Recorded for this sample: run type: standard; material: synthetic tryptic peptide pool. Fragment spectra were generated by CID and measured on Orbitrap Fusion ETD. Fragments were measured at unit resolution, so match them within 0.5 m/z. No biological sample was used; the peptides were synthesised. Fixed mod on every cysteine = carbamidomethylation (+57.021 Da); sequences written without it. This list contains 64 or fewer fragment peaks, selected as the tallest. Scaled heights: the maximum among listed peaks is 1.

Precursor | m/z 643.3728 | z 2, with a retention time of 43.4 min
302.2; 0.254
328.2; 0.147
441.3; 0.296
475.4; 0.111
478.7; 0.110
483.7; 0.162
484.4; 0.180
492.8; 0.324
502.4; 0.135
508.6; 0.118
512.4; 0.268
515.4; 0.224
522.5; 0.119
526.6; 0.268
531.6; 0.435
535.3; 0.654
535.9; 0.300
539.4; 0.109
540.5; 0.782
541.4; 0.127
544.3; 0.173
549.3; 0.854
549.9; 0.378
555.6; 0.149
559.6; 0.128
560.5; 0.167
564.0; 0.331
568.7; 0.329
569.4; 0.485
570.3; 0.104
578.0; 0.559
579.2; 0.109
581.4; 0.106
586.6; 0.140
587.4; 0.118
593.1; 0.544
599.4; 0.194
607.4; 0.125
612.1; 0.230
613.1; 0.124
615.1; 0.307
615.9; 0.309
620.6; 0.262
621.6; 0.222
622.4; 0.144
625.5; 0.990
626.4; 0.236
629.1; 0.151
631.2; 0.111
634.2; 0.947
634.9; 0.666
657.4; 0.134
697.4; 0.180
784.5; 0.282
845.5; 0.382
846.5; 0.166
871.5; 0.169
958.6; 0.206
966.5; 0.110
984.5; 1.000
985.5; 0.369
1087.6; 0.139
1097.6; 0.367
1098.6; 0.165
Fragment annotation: 302.2: y3 | 328.2: b3 | 441.3: b4 | 492.8: b9++ | 502.4: y5 | 549.3: b10++ | 569.4: b5 | 570.3: b5 isotope | 578.0: b11++ | 593.1: y11++ | 634.2: precursor-H2O++ | 697.4: b6 | 784.5: b7 | 845.5: y8 | 846.5: y8 isotope | 871.5: b8 | 958.6: y9 | 966.5: b9-H2O | 984.5: b9 | 985.5: b9 isotope | 1087.6: y10 | 1097.6: b10 | 1098.6: b10 isotope
Possible peptides:
- TPELKQSSLLGL	confident
Modified residues: none
Molecular formula: C57H100N14O19
Mass error: +1.7 ppm
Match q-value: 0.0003
Neutral mass: 1284.731 Da
Specificity: one end was not made by the enzyme
Order not shown by the fragments: none